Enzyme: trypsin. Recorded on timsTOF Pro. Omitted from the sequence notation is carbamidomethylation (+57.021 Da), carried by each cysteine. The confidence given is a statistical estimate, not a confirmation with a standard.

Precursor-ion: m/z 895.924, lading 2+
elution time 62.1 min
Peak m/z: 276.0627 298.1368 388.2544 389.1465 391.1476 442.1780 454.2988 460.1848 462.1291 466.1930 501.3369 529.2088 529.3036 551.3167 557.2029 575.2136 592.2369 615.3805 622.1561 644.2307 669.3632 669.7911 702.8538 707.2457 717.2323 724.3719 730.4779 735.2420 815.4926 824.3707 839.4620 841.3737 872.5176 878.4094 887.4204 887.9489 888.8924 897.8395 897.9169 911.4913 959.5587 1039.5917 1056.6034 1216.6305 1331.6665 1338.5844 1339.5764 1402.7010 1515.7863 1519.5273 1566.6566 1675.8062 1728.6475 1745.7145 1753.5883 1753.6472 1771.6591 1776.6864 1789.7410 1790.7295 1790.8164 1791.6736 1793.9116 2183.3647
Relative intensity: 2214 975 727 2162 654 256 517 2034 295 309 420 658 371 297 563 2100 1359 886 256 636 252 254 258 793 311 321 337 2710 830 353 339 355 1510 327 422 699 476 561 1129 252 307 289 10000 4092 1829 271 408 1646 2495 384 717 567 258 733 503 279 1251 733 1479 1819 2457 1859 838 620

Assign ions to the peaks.
y4 = 388.2544; y5 = 501.3369; y6 = 615.3805; y8 = 815.4926; y9 = 872.5176; y10 = 959.5587; y11 = 1056.6034; y12 = 1216.6305; y13 = 1331.6665; y14 = 1402.7010; y15 = 1515.7863; y16 = 1675.8062; b2 = 276.0627; b3 = 389.1465; b4 = 460.1848; b5 = 575.2136; b6 = 735.2420; y11-NH3 = 1039.5917; b4-H2O = 442.1780; b5-H2O = 557.2029; b6-H2O = 717.2323; a6 = 707.2457; precursor-NH3++ = 887.4204

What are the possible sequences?
DCIADCPSGSINLGIAK [99%]

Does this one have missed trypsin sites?
None.

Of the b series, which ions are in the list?
b2, b3, b4, b5 and b6.

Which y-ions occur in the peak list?
y4, y5, y6, y8, y9, y10, y11, y12, y13, y14, y15 and y16.